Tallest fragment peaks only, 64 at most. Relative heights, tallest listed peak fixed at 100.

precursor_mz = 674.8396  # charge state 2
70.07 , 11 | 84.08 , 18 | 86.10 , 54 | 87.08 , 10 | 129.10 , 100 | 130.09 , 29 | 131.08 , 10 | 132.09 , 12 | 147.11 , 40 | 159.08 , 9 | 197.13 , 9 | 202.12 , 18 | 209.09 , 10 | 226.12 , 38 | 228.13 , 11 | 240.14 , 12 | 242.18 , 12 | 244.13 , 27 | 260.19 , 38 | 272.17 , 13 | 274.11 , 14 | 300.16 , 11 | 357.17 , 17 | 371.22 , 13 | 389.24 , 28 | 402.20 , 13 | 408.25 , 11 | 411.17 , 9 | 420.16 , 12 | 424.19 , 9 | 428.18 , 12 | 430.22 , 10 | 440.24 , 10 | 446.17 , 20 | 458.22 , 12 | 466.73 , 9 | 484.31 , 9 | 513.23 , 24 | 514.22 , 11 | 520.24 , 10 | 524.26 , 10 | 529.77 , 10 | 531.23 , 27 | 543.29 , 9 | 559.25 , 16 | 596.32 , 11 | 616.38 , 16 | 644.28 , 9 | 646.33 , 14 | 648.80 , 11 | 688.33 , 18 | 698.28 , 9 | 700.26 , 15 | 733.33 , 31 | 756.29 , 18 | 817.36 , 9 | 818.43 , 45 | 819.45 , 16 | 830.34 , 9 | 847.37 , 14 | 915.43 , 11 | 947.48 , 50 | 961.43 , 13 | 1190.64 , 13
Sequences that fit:
#1 SADKEMANIELK | secure
Elemental formula: C56H97N15O21S
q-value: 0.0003
Protein's organism: Apis mellifera
Precursor neutral mass: 1347.665 Da
Order taken from the database: S1-A2, M6-A7
Peaks accounted for: imm K-NH3 (84.08), imm L/I (86.10), y(1)-H2O (129.10), y(1)-NH3 (130.09), a(2) (131.08), y(1) (147.11), b(2) (159.08), int(DK) (244.13), y(2) (260.19), b(3) (274.11), y(3)-H2O (371.22), y(3) (389.24), b(4) (402.20), b(8) 2+ (424.19), int(MANI) (430.22), y(4)-H2O (484.31), b(5)-H2O (513.23), b(5)-NH3 (514.22), y(9)-NH3 2+ (529.77), b(5) (531.23), y(5) (616.38), b(6)-H2O (644.28), b(7) (733.33), y(7) (818.43), b(8)-NH3 (830.34), b(8) (847.37), y(8) (947.48), y(10) (1190.64)

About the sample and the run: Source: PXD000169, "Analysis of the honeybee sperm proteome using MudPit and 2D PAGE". The sample was prepared from Apis mellifera. Semen from mature males pooled, sperm pelleted by repeated centrifugation in Hayes solution; trypsin digestion; MudPIT: strong cation exchange then C18 reverse-phase HPLC on Agilent QTOF; 2D PAGE spots on C18 with Agilent ion trap. Experimental condition: material: sperm; time: adult male, 2-3 weeks after emergence; method: MudPIT, strong cation exchange then C18, Agilent QTOF. Digested with trypsin.